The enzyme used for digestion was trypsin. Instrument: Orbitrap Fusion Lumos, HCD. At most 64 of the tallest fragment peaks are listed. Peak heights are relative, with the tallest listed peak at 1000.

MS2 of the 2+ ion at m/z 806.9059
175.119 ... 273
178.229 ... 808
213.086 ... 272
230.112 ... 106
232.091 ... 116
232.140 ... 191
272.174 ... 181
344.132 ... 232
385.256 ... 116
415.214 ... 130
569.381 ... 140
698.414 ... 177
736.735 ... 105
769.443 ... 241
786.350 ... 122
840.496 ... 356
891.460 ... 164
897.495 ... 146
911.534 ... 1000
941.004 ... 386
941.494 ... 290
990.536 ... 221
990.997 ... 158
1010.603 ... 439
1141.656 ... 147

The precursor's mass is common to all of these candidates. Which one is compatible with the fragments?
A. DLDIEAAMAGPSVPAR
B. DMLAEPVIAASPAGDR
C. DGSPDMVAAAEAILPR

C.

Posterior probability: 99%
Fragment ions: y1 (175.119), internal-PD (213.086), a3 (232.091), y2 (272.174), y3 (385.256), y5 (569.381), y6 (698.414), y8 (840.496), y9 (911.534), y10 (1010.603), y11 (1141.656)